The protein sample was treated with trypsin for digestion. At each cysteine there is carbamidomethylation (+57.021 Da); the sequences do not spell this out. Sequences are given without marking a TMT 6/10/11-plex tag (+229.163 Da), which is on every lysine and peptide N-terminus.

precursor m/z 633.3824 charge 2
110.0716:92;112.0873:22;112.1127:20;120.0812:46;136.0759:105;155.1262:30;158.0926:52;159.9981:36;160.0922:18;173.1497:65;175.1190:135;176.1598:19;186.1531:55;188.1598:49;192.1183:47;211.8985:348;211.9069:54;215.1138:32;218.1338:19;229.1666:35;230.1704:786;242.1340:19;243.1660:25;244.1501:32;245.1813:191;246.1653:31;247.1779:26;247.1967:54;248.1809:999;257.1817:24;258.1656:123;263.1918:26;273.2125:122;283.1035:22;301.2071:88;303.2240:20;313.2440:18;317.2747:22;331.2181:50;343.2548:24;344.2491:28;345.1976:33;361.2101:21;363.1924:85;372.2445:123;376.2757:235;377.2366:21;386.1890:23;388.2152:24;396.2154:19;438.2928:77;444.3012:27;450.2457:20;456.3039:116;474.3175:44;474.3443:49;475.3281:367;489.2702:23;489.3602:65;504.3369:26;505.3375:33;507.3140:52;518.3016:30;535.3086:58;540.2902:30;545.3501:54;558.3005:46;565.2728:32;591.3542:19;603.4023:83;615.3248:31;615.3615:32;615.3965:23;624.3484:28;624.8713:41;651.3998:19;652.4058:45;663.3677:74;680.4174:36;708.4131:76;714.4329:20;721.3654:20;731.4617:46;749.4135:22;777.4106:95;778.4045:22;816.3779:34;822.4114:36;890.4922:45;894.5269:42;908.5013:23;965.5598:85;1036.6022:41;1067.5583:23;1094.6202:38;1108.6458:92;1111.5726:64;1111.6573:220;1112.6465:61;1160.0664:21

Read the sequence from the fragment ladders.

Charge 2+ and m/z 633.3824 put the neutral mass of the precursor at 1264.750 Da.

Stepping through the y ions from the C-terminus, beginning from water plus a proton (19.018):
y1 376.2757: +357.2579 = K(+229.16)
y2 489.3602: +113.0845 = L/I
y3 603.4023: +114.0421 = N
y4 731.4617: +128.0594 = Q
y5 894.5269: +163.0652 = Y
y6 965.5598: +71.0329 = A
What remains between the final y ion and the whole peptide (MH+)? 300.20 = A with the terminal +229.16

b ladder (N-terminus first), start = proton (1.007):
b1 301.2071: +300.1998 = A with the terminal +229.16
b2 372.2445: +71.0374 = A
b3 535.3086: +163.0641 = Y
b4 663.3677: +128.0591 = Q
b5 777.4106: +114.0429 = N
b6 890.4922: +113.0816 = L/I
The last b ion falls 357.25 short of MH+ minus water, which corresponds to K(+229.16)

It matches AAYQNLK, which is 1264.755 Da by calculation. Note that the steps do not separate L from I.

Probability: 0.99
Peak annotations:
ion	m/z
Y immonium	136.08
tag ion	230.17
a1	273.21
b1	301.21
a2	344.25
b2	372.24
y1	376.28
y2	489.36
a3	507.31
b3	535.31
y3	603.40
prec-NH3++	624.87
b4	663.37
y4-NH3	714.43
y4	731.46
a5	749.41
b5	777.41
b6	890.49
y5	894.53
y6	965.56